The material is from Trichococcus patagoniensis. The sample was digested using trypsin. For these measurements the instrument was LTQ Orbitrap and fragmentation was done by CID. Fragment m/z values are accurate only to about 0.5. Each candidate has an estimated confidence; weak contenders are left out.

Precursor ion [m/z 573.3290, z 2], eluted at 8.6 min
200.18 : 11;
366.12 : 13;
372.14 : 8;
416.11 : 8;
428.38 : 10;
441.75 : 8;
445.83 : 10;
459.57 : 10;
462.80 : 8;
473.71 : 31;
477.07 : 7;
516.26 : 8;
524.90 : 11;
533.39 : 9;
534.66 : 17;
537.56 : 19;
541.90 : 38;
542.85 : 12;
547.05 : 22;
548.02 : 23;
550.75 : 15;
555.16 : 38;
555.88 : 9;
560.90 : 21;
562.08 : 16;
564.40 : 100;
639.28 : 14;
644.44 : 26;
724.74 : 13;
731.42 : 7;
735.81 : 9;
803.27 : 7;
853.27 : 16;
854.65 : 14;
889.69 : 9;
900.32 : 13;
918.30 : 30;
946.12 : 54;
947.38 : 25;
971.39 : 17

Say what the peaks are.
564.40 [precursor-H2O 2+], 946.12 [y9], 473.71 [y9 2+], 644.44 [y5], 547.05 [y4], 971.39 [b10], 366.12 [y6 2+], 200.18 [b2], 416.11 [y3-H2O], 731.42 [y6]

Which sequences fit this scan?
AKGSASPIMKR
Est. probability: 99%